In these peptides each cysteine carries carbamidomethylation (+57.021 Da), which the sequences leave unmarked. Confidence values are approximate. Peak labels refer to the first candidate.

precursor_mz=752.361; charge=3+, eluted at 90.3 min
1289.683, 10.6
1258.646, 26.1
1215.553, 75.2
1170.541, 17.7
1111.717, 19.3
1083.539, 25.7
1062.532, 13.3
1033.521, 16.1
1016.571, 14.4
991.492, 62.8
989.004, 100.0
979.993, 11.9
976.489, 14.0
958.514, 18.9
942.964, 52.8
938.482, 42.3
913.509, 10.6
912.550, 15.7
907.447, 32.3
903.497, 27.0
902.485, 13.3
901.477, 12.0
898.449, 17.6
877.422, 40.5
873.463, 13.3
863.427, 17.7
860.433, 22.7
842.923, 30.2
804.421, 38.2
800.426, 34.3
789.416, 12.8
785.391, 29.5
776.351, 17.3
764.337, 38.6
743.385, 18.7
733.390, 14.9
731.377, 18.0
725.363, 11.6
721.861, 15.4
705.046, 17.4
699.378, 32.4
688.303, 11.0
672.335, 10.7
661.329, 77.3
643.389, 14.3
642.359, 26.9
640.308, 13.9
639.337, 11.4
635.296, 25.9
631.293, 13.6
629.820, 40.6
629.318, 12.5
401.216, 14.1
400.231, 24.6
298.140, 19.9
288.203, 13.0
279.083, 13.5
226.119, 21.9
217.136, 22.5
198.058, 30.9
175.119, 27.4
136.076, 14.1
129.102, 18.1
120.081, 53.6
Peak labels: 175.12 (y1) | 635.30 (y6) | 764.34 (y7) | 877.42 (y8) | 976.49 (y9) | 860.43 (y16^2+) | 938.48 (y18^2+) | 989.00 (y19^2+) | 1062.53 (y20^2+) | 279.08 (b2) | 640.31 (b12^2+) | 979.99 (y19-18^2+) | 631.29 (b12-18^2+) | 120.08 (immonium F)
Best candidate: MM(ox)TGVGRPQFSAVLECASAAR
How sure: about even
Next best: M(ox)MTGVGRPQFSAVLECASAAR (less likely)
Localization is not certain.
Source protein: GMP reductase (guaB1, P9WKI3)
Protein positions: 307-327
Taxon: Mycobacterium tuberculosis

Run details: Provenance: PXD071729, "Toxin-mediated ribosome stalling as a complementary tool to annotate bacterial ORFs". Origin (species): Mycobacterium tuberculosis H37Rv. Proteolysis: trypsin. Tandem mass spectra were obtained on Orbitrap Eclipse.